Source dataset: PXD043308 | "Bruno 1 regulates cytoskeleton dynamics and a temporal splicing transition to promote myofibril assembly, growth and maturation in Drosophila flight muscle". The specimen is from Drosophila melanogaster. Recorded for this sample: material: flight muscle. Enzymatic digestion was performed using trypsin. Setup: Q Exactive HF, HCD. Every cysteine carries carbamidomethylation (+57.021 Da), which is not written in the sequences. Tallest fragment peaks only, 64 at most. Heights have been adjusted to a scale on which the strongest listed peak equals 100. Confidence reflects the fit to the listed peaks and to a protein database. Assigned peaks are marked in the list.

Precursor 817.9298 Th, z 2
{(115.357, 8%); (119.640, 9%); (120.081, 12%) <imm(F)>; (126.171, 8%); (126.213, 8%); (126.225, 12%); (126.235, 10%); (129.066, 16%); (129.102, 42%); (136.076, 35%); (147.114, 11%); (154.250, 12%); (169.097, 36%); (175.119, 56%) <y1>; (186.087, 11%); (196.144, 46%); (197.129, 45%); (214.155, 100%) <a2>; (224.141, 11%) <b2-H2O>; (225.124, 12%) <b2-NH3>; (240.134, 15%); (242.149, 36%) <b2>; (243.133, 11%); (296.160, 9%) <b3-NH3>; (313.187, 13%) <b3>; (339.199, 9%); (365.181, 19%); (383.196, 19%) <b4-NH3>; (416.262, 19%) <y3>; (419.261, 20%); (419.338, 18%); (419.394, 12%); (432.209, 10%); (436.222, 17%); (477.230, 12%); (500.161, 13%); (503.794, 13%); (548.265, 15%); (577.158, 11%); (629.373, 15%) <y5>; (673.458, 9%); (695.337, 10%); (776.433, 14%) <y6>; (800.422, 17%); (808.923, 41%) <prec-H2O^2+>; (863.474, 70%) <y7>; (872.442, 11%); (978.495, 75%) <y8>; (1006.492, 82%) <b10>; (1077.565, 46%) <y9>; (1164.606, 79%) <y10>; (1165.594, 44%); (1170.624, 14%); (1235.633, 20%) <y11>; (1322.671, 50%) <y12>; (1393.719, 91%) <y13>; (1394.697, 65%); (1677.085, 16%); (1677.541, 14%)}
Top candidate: QIASASVDSFNVQIR
Certainty: secure
Modified residues: none; Precursor mass error: +1.6 ppm; Explained intensity: 55%; Protein match: Probable phenylalanine--tRNA ligase, mitochondrial (PheRS-m, O16129); Taxon: Drosophila melanogaster; Measured neutral mass: 1633.845 Da